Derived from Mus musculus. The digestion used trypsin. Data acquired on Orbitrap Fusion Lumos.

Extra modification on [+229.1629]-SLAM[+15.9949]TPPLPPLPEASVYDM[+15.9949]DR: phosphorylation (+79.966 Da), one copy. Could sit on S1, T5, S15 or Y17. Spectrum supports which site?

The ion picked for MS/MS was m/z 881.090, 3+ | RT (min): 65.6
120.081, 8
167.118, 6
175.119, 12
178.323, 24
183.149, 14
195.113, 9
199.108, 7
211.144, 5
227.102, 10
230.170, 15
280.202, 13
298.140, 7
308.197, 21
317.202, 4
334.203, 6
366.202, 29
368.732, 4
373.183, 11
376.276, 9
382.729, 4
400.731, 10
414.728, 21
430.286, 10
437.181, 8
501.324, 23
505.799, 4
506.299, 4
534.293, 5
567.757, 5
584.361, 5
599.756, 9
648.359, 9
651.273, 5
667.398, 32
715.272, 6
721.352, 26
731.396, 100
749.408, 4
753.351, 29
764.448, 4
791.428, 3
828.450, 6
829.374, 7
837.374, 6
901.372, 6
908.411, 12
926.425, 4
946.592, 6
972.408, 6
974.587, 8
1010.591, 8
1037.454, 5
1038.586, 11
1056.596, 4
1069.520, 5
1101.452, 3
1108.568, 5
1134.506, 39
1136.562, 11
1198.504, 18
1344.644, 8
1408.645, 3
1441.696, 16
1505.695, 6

Take b2 at 430.286, b3 at 501.324 and b4 at 648.359: this evidence fits T5 and not S1. y13^2+ at 753.351, b8 at 1136.562 and y10 at 1198.504 can be matched with the modification on T5, but not with it on S15. The ions y13^2+ at 753.351, b8 at 1136.562 and y10 at 1198.504 fit T5 and not Y17. Assigned site T5: [+229.1629]-SLAM[+15.9949]T[+79.9663]PPLPPLPEASVYDM[+15.9949]DR.

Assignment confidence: secure, 99%
Assignments:
167.118,int. PP-CO
175.119,y1
183.149,int. PL-CO
195.113,int. PP
199.108,int. PE-CO
211.144,int. PL
227.102,int. PE
230.170,tag ion
298.140,int. PEA
308.197,int. PPL
317.202,b1
373.183,y3-CH4SO
430.286,b2
437.181,y3
501.324,b3
534.293,int. PPLPE
567.757,y10-CH4SO^2+
584.361,b4-CH4SO
599.756,y10^2+
648.359,b4
651.273,y5-CH4SO
715.272,y5
721.352,y13-CH4SO^2+
731.396,b5-H3PO4
753.351,y13^2+
828.450,b6-H3PO4
829.374,b5
837.374,y7-CH4SO
901.372,y7
908.411,b6-H2O
926.425,b6
972.408,y8
1037.454,y9-CH4SO
1038.586,b8-H3PO4
1101.452,y9
1108.568,a8
1134.506,y10-CH4SO
1136.562,b8
1198.504,y10
1344.644,y12-CH4SO
1408.645,y12
1441.696,y13-CH4SO
1505.695,y13